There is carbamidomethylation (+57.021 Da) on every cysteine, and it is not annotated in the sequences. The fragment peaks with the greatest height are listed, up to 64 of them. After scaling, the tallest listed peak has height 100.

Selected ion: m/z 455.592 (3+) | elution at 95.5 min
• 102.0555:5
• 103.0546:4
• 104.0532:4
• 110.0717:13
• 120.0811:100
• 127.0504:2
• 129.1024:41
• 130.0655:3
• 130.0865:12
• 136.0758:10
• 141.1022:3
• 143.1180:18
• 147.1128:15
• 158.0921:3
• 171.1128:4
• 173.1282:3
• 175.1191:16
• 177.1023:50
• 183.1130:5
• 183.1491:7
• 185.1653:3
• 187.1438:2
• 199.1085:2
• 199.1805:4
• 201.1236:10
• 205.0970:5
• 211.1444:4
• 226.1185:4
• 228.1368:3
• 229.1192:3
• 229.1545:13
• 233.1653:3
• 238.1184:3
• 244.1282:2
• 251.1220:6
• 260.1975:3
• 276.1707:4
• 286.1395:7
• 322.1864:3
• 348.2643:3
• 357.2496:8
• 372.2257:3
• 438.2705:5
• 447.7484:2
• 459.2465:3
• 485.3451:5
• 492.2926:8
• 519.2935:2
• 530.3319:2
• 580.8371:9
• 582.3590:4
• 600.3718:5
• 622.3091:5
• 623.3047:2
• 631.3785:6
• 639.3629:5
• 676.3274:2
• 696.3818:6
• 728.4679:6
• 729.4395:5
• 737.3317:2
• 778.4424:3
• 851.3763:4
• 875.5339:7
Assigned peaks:
  147.11 y1
  260.20 y2
  357.25 y3
  485.35 y4
  600.37 y5
  728.47 y6
  875.53 y7
  438.27 y7^2+
  580.84 y10^2+
  205.10 b2
  129.10 y1-H2O
  130.09 y1-NH3
  582.36 y5-H2O
  177.10 a2
  183.15 internal PI-CO
  201.12 internal DI-CO
  211.14 internal PI
  229.12 internal DI
  244.13 internal KD
  276.17 internal FK
  286.14 internal GDI
  372.23 internal KDK
  519.29 internal FKDK
  120.08 Imm-F
Best match: GFGDIFKDKPIK (0.99)
Matched intensity: 62%
Bonds covered: 8 of 11
From protein: SH3 domain-containing kinase-binding protein 1 (SH3KBP1, Q96B97)
Location: 214-225

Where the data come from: Source species: Homo sapiens. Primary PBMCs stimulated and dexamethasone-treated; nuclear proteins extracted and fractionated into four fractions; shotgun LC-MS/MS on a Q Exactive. Sample conditions: material: peripheral blood mononuclear cells; treatment: inflammatory stimulation plus dexamethasone; extract: nuclear proteins; method: Q Exactive LC-MS/MS. How were the ions fragmented? By HCD.